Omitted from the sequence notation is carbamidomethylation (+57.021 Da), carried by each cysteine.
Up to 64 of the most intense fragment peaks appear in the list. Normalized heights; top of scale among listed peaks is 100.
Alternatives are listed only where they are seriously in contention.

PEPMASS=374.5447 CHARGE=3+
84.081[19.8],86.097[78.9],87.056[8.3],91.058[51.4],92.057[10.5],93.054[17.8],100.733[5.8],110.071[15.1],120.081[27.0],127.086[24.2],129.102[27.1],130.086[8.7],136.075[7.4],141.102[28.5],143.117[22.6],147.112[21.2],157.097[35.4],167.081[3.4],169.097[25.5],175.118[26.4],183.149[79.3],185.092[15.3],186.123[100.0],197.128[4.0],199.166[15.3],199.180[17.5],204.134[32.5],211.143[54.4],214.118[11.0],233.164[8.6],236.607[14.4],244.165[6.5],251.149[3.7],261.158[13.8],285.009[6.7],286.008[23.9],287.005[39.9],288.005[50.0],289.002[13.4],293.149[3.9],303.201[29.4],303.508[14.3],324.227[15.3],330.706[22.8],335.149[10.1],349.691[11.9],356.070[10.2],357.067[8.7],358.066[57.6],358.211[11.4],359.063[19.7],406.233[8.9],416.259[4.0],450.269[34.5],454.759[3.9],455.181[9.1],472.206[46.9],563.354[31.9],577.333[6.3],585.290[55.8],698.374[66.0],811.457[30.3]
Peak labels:
y1 +R	175.118
y2 +C	335.149
y3 +H	472.206
y3 2+	236.607
y4 +I	585.290
y4 2+	293.149
y5 +L	698.374
y5 2+	349.691
y6 +L	811.457
y6 2+	406.233
y7 2+ +P	454.759
y7 3+	303.508
b2 +NV	214.118
y3-NH3	455.181
a1	87.056
a2	186.123
int PLL	324.227
imm(L/I)	86.097
imm(H)	110.071
Putative peptide: NVPLLIHCR
Certainty: firm
Mods: only the fixed ones | Precursor mass error: -4.7 ppm | Matched intensity: 36% | Bond coverage: 7 of 8 | Precursor neutral mass: 1120.612 Da

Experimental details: Organism(s): Bos taurus. Experimental condition: strain: TBL20 (BL20 infected with Theileria annulata Hissar); material: extracellular vesicles from culture supernatant; treatment: Theileria annulata infection; time: 12 hours conditioning; medium: RPMI with 20% EV-depleted fetal calf serum; extract: ultracentrifugation EV pellet, tryptic digest. Proteins were subjected to digestion with trypsin. The spectra were recorded on Q Exactive.